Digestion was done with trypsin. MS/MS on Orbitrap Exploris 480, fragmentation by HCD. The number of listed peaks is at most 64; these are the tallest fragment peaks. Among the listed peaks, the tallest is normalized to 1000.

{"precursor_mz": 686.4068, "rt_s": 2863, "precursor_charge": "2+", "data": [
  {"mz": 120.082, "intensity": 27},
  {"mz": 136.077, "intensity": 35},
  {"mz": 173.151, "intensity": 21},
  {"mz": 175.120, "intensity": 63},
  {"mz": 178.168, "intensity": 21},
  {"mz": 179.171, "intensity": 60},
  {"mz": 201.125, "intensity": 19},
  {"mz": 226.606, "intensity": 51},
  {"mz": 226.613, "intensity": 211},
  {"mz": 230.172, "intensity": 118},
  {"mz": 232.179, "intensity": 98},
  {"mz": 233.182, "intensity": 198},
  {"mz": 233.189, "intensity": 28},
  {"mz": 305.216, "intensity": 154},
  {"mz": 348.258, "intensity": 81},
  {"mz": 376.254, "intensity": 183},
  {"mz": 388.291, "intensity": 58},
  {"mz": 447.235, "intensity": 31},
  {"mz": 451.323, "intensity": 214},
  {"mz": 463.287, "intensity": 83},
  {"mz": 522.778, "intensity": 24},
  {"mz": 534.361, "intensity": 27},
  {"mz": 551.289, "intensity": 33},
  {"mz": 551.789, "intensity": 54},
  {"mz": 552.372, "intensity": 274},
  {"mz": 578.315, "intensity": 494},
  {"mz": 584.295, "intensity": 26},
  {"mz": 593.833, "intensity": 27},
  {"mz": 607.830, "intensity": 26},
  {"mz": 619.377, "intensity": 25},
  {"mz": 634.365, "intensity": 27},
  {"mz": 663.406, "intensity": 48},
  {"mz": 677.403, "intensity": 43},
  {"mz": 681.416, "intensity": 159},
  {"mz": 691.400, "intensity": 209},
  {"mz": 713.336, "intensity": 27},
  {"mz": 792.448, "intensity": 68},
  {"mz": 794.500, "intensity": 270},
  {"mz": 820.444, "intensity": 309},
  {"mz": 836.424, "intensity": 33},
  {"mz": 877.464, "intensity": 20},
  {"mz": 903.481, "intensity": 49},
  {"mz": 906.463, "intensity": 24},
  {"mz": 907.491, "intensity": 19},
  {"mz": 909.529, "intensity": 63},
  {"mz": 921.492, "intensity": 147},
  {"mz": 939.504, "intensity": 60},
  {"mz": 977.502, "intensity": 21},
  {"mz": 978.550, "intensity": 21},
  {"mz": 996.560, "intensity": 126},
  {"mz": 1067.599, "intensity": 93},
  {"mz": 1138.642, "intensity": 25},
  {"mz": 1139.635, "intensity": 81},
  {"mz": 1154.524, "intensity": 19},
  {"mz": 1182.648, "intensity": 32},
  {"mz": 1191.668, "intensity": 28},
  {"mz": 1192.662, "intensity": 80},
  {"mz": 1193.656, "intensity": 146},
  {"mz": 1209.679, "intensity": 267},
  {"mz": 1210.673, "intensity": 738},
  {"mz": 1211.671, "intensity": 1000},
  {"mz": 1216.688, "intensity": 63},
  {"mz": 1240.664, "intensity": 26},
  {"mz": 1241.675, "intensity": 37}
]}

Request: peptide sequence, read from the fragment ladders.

Converting the precursor at m/z 686.4068 (2+) to neutral mass gives 1370.799 Da.

y series, C-terminal end first, starting from the mass of water plus a proton (19.018):
y1 451.323: +432.305 = K(+304.21)
y2 552.372: +101.049 = T
y3 681.416: +129.044 = E
y4 794.500: +113.084 = L/I
y5 909.529: +115.029 = D
y6 996.560: +87.031 = S
Gap between the last y ion and the whole peptide (MH+): 375.25 = A with the terminal +304.21

b ladder (N-terminus first), start = proton (1.007):
b1 376.254: +375.247 = A with the terminal +304.21
b2 463.287: +87.033 = S
b3 578.315: +115.028 = D
b4 691.400: +113.085 = L/I
b5 820.444: +129.044 = E
b6 921.492: +101.048 = T
The whole peptide (MH+ - H2O) lies 432.30 above the last b ion, matching K(+304.21)

[TMTpro]-ASDLETK[TMTpro] is the matched peptide, and its calculated mass is 1370.790 Da. The steps do not tell L from I, so the letters chosen there are not shown by the ladders.

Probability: 99%
Labelled peaks: 451.323 [y1], 552.372 [y2], 681.416 [y3], 794.500 [y4], 909.529 [y5], 996.560 [y6], 376.254 [b1], 463.287 [b2], 578.315 [b3], 691.400 [b4], 820.444 [b5], 921.492 [b6], 534.361 [y2-H2O], 663.406 [y3-H2O], 978.550 [y6-H2O], 903.481 [b6-H2O], 348.258 [a1], 792.448 [a5], 677.403 [precursor-H2O++], 305.216 [cleaved tag]